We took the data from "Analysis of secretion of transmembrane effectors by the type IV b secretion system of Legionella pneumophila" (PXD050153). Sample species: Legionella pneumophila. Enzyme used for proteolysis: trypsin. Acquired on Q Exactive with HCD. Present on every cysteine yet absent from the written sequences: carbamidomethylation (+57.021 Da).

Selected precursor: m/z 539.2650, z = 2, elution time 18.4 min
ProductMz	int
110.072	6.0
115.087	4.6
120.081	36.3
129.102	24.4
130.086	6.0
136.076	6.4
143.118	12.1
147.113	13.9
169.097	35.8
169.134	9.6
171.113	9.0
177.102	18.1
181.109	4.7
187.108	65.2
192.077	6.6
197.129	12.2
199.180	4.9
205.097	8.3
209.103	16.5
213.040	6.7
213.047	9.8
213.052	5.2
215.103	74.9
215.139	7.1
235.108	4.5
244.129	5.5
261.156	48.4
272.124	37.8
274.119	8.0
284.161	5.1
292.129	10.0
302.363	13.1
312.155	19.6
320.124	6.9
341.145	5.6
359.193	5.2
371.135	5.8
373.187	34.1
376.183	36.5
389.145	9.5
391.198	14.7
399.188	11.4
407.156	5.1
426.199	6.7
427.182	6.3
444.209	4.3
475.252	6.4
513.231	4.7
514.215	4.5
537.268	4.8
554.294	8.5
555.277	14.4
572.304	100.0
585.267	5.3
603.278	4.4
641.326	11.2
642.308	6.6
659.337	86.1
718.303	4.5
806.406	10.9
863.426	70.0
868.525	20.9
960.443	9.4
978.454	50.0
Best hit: VN[Deamidated]GFSPVDNK
Certainty: 99%
Elemental formula: C47H72N12O17; Monoisotopic mass: 1076.5138 Da; Precursor mass error: +1.5 ppm; Bonds covered: 9 of 9; Residues whose order the peaks leave open: none
What each peak is: 120.08 = immonium F; 129.10 = y_1-H2O; 130.09 = y_1-NH3; 147.11 = y_1; 169.13 = int(PV-CO); 177.10 = int(GF-CO); 187.11 = a_2; 197.13 = int(PV); 205.10 = int(GF); 215.10 = b_2; 235.11 = int(FS); 244.13 = a_3; 261.16 = y_2; 272.12 = b_3; 274.12 = int(GFS-H2O); 284.16 = int(SPV); 292.13 = int(GFS); 312.16 = int(PVD); 320.12 = int(N[Deamidated]GF); 376.18 = y_3; 399.19 = int(SPVD); 407.16 = int(N[Deamidated]GFS); 426.20 = int(PVDN); 475.25 = y_4; 554.29 = y_5-H2O; 555.28 = y_5-NH3; 572.30 = y_5; 585.27 = b_6-H2O; 603.28 = b_6; 641.33 = y_6-H2O; 642.31 = y_6-NH3; 659.34 = y_6; 806.41 = y_7; 863.43 = y_8; 960.44 = y_9-H2O; 978.45 = y_9